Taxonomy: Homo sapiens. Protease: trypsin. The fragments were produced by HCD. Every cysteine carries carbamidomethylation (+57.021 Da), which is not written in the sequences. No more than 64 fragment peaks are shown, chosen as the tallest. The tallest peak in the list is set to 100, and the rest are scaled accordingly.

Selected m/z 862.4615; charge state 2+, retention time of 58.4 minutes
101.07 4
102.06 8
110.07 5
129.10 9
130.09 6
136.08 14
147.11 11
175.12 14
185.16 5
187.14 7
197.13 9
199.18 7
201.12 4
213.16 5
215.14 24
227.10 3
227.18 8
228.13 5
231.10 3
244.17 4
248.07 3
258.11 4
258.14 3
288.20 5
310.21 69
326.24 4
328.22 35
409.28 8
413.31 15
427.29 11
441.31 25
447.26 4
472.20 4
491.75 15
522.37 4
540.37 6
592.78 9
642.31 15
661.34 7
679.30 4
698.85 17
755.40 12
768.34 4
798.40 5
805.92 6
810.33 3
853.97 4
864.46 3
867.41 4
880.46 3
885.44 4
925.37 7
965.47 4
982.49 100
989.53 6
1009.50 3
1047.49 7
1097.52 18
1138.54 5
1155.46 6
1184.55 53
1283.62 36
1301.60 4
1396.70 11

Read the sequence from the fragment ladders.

Since the precursor at m/z 862.4615 has charge 2+, its neutral mass is 1722.908 Da.

We read the y series from the C-terminus, starting from water plus a proton (19.018):
y1 175.12: +156.10 = R
y2 288.20: +113.08 = L/I
y? 661.34: +373.14 = unidentified residues
y? 798.40: +137.06 = H
y? 885.44: +87.04 = S
y? 982.49: +97.05 = P
y? 1097.52: +115.03 = D
y? 1184.55: +87.03 = S
y? 1283.62: +99.07 = V
y? 1396.70: +113.08 = L/I
Delta (MH+ - last y): 327.22 = unidentified residues

Reading the b ions from the N-terminus, with a proton (1.007) as the start:
b2 215.14: +214.13 = possibly L/I + T
b3 328.22: +113.08 = L/I
b4 441.31: +113.09 = L/I
b5 540.37: +99.06 = V

These steps get as far as [214.13]LLVSDPSH[373.14]LR, leaving the gaps open. L stands for leucine or isoleucine, which have the same mass.

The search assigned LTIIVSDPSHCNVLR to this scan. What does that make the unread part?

LT accounts for the 214.13 gap (calc. 214.132).
C[+57.0215]NV accounts for the 373.14 gap (calc. 373.142).
The whole peptide comes to 1722.909 Da, against 1722.908 measured.

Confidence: almost certain
Marked peaks: 175.12 [y1] | 288.20 [y2] | 661.34 [y5] | 798.40 [y6] | 885.44 [y7] | 982.49 [y8] | 491.75 [y8 2+] | 1097.52 [y9] | 1184.55 [y10] | 592.78 [y10 2+] | 1283.62 [y11] | 642.31 [y11 2+] | 1396.70 [y12] | 698.85 [y12 2+] | 755.40 [y13 2+] | 805.92 [y14 2+] | 215.14 [b2] | 328.22 [b3] | 441.31 [b4] | 540.37 [b5] | 965.47 [y8-NH3] | 197.13 [b2-H2O] | 310.21 [b3-H2O] | 522.37 [b5-H2O] | 187.14 [a2] | 413.31 [a4] | 185.16 [internal-IV-CO] | 199.18 [internal-II-CO] | 213.16 [internal-IV] | 227.18 [internal-II] | 326.24 [internal-IIV] | 427.29 [internal-TIIV] | 110.07 [Imm-H]